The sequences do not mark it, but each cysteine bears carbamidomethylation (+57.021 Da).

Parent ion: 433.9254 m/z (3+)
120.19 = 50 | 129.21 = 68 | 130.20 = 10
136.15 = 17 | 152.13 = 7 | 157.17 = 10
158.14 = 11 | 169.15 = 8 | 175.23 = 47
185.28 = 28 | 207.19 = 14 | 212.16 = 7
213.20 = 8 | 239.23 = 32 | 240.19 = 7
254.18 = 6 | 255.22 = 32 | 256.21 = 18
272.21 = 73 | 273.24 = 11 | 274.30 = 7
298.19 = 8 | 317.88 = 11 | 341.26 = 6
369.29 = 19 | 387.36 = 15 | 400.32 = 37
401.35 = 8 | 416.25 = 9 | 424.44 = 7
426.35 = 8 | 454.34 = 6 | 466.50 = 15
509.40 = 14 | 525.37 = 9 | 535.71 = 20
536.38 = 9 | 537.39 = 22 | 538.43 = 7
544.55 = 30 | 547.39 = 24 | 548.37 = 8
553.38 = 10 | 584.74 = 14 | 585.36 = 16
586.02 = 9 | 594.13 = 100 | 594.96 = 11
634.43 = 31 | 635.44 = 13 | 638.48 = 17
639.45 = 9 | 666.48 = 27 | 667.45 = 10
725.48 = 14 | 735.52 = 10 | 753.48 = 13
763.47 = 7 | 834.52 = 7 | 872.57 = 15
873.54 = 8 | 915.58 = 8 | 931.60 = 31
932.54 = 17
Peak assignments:
mz,ion
175.23,y1 +R
272.21,y2 +P
400.32,y3 +K
547.39,y4 +F
634.43,y5 +S
317.88,y5 2+
212.16,y5 3+
763.47,y6 +E
834.52,y7 +A
931.60,y8 +P
544.55,y9 2+ +R
594.13,y10 2+ +V
213.20,b2 +IV
369.29,b3 +R
537.39,b5 +PA
666.48,b6 +E
753.48,b7 +S
157.17,y1-H2O
158.14,y1-NH3
254.18,y2-H2O
735.52,b7-H2O
341.26,a3
185.28,b3 2+ or a2
255.22,y6 3+ or y2-NH3
466.50,y8 2+ or b4
120.19,F immonium
401.35,y3 iso1
538.43,b5 iso1
548.37,y4 iso1
635.44,y5 iso1
667.45,b6 iso1
932.54,y8 iso1
Proposed peptide: IVRPAESFKPR
Match confidence: near certain
Calculated mass: 1298.7459 Da | Mass error: +6.5 ppm | Intensity explained: 63% | Backbone bonds with an ion: 10 of 10 | Organism: Trypanosoma brucei | Neutral mass: 1298.754 Da | Residues whose order the peaks leave open: none

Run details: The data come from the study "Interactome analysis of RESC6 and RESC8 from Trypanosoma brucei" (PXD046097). The sample was prepared from Trypanosoma brucei. Sample details: strain: procyclic form 29-13; material: mitochondrial extract; extract: streptavidin pulldown of biotinylated proteins; genotype: RESC8-TurboID, RESC14 RNAi. The proteins had been digested by trypsin. How were the spectra acquired? On Orbitrap Fusion Lumos, using HCD. Fragment m/z values are accurate only to about 0.5.